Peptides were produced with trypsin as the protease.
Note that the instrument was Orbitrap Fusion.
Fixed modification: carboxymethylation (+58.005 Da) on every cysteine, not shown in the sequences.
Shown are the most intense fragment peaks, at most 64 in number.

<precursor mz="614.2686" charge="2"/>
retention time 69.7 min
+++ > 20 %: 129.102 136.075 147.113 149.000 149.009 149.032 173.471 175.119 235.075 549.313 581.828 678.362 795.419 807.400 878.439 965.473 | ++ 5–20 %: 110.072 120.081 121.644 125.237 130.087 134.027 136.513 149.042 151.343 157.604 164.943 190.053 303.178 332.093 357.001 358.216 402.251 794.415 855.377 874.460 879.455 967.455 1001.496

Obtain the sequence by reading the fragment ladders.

The precursor sits at m/z 614.2686 with charge 2+, so the neutral mass is 1226.523 Da.

y series, read from the C-terminus, beginning at water plus a proton (19.018):
y1 175.119: +156.101 = R
y2 303.178: +128.059 = Q
y3 402.251: +99.073 = V
y4 549.313: +147.062 = F
y5 678.362: +129.049 = E
y6 807.400: +129.038 = E
y7 878.439: +71.039 = A
y8 965.473: +87.034 = S
Mass difference, last y ion to MH+: 262.06 = maybe C(+58.01) + T, or D + M(+15.99); order not shown

Sequence with mass gaps: [262.06 Da]SAEEFVQR.

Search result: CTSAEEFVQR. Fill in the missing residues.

Gap 262.06 -> C[Carboxymethyl]T (262.062)
Its calculated mass is 1226.524 Da, and the precursor gives 1226.523.

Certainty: 99%
Assignments: 120.08 is imm(F) | 134.03 is a(1) | 175.12 is y(1) | 235.08 is a(2) | 303.18 is y(2) | 332.09 is b(3)-18 | 402.25 is y(3) | 549.31 is y(4) | 678.36 is y(5) | 807.40 is y(6) | 878.44 is y(7) | 965.47 is y(8)